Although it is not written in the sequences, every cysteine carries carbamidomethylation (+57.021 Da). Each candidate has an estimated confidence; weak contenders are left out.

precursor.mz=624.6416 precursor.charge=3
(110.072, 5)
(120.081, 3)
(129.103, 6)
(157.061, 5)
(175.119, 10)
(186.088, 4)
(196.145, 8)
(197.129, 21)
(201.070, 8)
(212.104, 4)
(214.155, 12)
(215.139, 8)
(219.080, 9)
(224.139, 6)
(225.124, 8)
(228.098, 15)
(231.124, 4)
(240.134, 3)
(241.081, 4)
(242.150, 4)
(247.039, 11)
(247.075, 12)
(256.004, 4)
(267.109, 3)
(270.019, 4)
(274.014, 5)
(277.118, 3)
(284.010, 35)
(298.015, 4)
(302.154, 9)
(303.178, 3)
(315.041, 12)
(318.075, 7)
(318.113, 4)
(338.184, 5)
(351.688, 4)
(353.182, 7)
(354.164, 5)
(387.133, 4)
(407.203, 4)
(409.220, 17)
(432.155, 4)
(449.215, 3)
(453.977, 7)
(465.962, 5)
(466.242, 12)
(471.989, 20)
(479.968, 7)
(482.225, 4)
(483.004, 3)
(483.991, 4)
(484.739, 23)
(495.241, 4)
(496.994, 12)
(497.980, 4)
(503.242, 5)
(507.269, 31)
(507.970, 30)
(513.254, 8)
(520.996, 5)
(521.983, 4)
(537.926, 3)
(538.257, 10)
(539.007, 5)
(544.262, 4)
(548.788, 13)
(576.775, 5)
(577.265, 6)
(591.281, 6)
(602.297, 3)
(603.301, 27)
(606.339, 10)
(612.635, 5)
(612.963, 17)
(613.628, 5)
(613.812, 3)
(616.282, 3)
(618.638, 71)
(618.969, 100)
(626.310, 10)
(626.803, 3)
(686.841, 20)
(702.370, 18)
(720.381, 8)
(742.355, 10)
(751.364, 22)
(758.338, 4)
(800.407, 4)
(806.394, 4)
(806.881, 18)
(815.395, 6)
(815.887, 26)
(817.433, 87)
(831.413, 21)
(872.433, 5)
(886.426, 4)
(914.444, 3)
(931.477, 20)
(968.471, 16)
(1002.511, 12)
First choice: QLQ[Deamidated]EFEKHEVHQYR (confidence 0.98)
PTMs: deamidation on Q3 | Monoisotopic mass: 1870.8962 Da | Mass error: +3.6 ppm | Bonds covered: 12 of 13 | Protein: Dual specificity protein phosphatase 22 (DUSP22, Q9NRW4) | Species: Homo sapiens | Order not shown by the fragments: F5-E6
Peaks accounted for:
m/z 110.07: imm H
m/z 120.08: imm F
m/z 175.12: y1
m/z 214.16: a2
m/z 224.14: b2-H2O
m/z 225.12: b2-NH3
m/z 242.15: b2
m/z 267.11: int HE
m/z 277.12: int EF
m/z 302.15: y4++
m/z 338.18: y2
m/z 351.69: y5++
m/z 353.18: b3-H2O
m/z 354.16: b3-NH3
m/z 407.20: y6-H2O++
m/z 449.22: y3-NH3
m/z 466.24: y3
m/z 482.23: b4-H2O
m/z 484.74: y7++
m/z 544.26: y12+++
m/z 548.79: y8++
m/z 576.78: b9-H2O++
m/z 577.27: b9-NH3++
m/z 603.30: y4
m/z 618.64: precursor-H2O+++
m/z 618.97: precursor-NH3+++
m/z 626.31: b10-H2O++
m/z 626.80: b10-NH3++
m/z 686.84: y10++
m/z 702.37: y5
m/z 742.36: y11-H2O++
m/z 751.36: y11++
m/z 758.34: b6-H2O
m/z 806.88: y12-H2O++
m/z 815.89: y12++
m/z 831.41: y6
m/z 872.43: y13++
m/z 886.43: b7-H2O
m/z 968.47: y7

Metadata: The sample derives from Homo sapiens. The digesting enzyme was trypsin. Peptides were fragmented with HCD.